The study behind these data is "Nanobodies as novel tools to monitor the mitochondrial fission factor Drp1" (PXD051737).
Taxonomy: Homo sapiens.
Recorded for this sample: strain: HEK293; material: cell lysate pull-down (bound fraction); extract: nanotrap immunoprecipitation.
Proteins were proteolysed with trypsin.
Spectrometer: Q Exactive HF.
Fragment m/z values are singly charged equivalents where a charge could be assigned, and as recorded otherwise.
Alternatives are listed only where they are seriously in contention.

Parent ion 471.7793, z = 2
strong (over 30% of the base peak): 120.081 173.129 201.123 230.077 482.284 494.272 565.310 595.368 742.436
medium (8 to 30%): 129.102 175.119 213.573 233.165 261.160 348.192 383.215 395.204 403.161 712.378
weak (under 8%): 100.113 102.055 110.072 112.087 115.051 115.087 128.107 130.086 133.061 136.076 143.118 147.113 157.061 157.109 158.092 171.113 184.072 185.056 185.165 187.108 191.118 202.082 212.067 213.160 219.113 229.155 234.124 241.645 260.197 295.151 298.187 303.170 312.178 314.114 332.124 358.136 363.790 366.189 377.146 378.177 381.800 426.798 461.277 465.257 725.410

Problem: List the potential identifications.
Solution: SIFLVAHR (0.99)

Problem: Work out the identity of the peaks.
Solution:
ion	m/z
y6	742.436
a2	173.129
y4	482.284
y5	595.368
immonium F	120.081
b2	201.123
y3	383.215
y1	175.119
b3	348.192
IF-CO internal	233.165
IF internal	261.160
y2	312.178
immonium H	110.072
LV internal	213.160
b4	461.277
y1-NH3	158.092
LV-CO internal	185.165
y6-NH3	725.410
y5 2+	298.187
y2-NH3	295.151
y4 2+	241.645
y3-NH3	366.189
VA internal	171.113
y4-NH3	465.257
immonium R-NH3	112.087
VA-CO internal	143.118
y1-H2O	157.109

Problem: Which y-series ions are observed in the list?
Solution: y1, y2, y3, y4, y5 and y6.

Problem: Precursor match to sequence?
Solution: The error is -0.7 ppm relative to the theoretical m/z of 471.7796.